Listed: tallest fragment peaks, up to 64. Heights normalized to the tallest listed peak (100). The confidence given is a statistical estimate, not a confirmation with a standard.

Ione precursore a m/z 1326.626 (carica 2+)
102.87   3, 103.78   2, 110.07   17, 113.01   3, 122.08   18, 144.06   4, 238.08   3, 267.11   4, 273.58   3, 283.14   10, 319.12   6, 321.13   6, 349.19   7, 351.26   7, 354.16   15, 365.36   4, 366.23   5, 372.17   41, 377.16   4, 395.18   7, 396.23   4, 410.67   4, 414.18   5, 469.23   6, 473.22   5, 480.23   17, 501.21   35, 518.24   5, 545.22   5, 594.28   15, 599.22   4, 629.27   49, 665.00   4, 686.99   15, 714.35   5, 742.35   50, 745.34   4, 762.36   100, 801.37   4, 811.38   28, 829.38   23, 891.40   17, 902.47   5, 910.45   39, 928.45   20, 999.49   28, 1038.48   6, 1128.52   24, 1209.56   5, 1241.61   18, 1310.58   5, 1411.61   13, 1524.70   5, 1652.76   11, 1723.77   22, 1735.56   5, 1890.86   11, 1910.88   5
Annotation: 110.07 = imm(H), 283.14 = internal-PAN, 349.19 = y3, 354.16 = b3-H2O, 372.17 = b3, 414.18 = internal-PANM, 480.23 = y4, 501.21 = b4, 545.22 = internal-PANMM, 594.28 = y5, 629.27 = b5, 714.35 = a6, 742.35 = b6, 745.34 = y7-NH3, 762.36 = y7, 811.38 = b7-H2O, 829.38 = b7, 891.40 = y8, 910.45 = b8-H2O, 928.45 = b8, 999.49 = b9, 1038.48 = y9, 1128.52 = b10, 1209.56 = y22^2, 1241.61 = b11, 1310.58 = y12, 1411.61 = y13, 1524.70 = y14, 1890.86 = b17, 1910.88 = y18
ID: AYHEQLSVAEITNSAFEPANMMAK, probability 0.99
Mods: none
Monoisotopic mass: 2651.2360 Da
Intensity explained: 78%
Cleavages seen: 17 of 23
Neutral mass: 2651.237 Da

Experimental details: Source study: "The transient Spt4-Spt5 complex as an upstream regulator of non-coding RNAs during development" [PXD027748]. Material from Paramecium tetraurelia was analysed. Recorded for this sample: material: whole-cell extract; time: beginning of sexual cycle (meiosis); medium: WGP medium, then starved; extract: anti-FLAG immunoprecipitate. Protein cleavage by trypsin. The peptides were measured on Q Exactive.